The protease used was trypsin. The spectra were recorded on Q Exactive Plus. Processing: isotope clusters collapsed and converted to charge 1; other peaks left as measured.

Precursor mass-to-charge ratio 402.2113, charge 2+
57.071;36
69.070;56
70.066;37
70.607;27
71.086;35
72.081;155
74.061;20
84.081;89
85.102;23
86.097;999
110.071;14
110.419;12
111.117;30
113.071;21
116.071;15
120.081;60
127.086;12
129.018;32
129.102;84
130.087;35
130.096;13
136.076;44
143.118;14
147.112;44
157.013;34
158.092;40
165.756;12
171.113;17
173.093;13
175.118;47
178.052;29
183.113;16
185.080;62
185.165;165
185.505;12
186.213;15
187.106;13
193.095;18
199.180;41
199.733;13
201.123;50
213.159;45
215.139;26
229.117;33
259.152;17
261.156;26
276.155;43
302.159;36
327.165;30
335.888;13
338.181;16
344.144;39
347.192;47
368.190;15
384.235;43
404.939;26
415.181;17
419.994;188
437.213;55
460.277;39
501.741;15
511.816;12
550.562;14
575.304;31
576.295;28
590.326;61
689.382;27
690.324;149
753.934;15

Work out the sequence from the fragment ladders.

The 2+ precursor ion, m/z 402.2113, has neutral mass 802.408 Da.

Starting from water plus a proton (19.018), the y series reads from the C-terminus:
y1 147.112: +128.094 = K
y2 276.155: +129.043 = E
y3 347.192: +71.037 = A
y4 460.277: +113.085 = L/I
y5 575.304: +115.027 = D
y6 690.324: +115.020 = D
Going from the last y ion to the whole peptide (MH+): 113.09 = L/I

b-ion series, N-terminus onward, starting at 1.007 (a proton):
b2 229.117: +228.110 = possibly D + L/I, or E + V, or M + P
b3 344.144: +115.027 = D

Answer: the peptide is IDDIAEK, with calculated mass 802.407 Da. These steps cannot tell L from I.

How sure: 99%
Explained peaks:
147.112,y1
276.155,y2
347.192,y3
460.277,y4
575.304,y5
690.324,y6
229.117,b2
344.144,b3
129.102,y1-H2O
130.087,y1-NH3
201.123,a2
415.181,internal DDIA
84.081,immonium K-NH3
86.097,immonium L/I